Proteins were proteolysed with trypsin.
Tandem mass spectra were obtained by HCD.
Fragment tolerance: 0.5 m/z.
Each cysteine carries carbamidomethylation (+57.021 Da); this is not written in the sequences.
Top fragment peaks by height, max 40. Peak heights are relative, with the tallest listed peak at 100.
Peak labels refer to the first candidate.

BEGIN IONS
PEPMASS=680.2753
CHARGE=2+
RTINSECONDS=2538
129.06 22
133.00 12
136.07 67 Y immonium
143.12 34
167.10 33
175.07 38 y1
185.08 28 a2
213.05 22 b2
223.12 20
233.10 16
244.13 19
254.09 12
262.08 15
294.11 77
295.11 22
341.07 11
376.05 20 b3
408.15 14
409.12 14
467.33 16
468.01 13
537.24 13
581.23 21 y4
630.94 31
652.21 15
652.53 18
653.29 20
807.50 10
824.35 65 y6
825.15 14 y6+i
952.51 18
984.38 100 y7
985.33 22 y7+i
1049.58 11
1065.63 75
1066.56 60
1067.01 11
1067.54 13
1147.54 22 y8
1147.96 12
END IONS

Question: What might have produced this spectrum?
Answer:
1. DPYCGWYQDR (near certain, 99%)

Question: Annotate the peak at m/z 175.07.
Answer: m/z 175.07 is assigned as y1, that is, the last residue (R), charge 1+.

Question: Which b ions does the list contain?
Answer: b2 and b3.

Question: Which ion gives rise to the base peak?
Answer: The identity of the m/z 984.38 peak is y7: the last 7 residues (CGWYQDR), charge 1+.

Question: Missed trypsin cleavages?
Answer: No missed cleavages.